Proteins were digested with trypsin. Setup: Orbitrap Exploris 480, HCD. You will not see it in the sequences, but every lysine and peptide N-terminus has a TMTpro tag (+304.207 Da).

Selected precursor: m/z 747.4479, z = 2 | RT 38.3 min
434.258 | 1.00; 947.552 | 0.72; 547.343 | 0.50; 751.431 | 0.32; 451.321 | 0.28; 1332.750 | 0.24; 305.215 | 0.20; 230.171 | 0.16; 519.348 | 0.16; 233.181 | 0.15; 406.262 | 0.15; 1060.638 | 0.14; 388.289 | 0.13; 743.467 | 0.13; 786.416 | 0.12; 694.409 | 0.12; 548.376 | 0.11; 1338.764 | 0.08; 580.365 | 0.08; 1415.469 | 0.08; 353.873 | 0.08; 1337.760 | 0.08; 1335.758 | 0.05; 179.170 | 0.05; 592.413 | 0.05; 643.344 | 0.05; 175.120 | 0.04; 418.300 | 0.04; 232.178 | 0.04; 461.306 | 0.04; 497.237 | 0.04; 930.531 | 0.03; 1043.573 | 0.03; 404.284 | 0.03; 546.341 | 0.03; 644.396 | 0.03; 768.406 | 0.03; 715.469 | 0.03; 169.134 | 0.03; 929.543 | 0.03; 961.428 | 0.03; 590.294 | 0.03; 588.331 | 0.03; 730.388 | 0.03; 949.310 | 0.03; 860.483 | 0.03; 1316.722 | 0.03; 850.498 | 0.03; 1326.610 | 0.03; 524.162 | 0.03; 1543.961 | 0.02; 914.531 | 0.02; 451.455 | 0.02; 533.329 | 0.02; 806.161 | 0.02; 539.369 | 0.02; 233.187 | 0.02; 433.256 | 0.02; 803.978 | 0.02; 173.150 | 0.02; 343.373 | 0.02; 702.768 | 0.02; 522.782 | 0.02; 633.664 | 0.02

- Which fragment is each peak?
  305.215 -> intact tag, 406.262 -> a1, 434.258 -> b1, 451.321 -> y1, 497.237 -> PVGNE internal, 519.348 -> a2, 547.343 -> b2, 580.365 -> y2, 644.396 -> b3, 694.409 -> y3, 715.469 -> a4, 743.467 -> b4, 751.431 -> y4, 850.498 -> y5, 914.531 -> b6, 929.543 -> y6-H2O, 930.531 -> y6-NH3, 947.552 -> y6, 1043.573 -> b7, 1060.638 -> y7

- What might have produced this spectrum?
  EIPVGNEK
Reliability: confident, 99%

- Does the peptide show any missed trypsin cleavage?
  None were missed.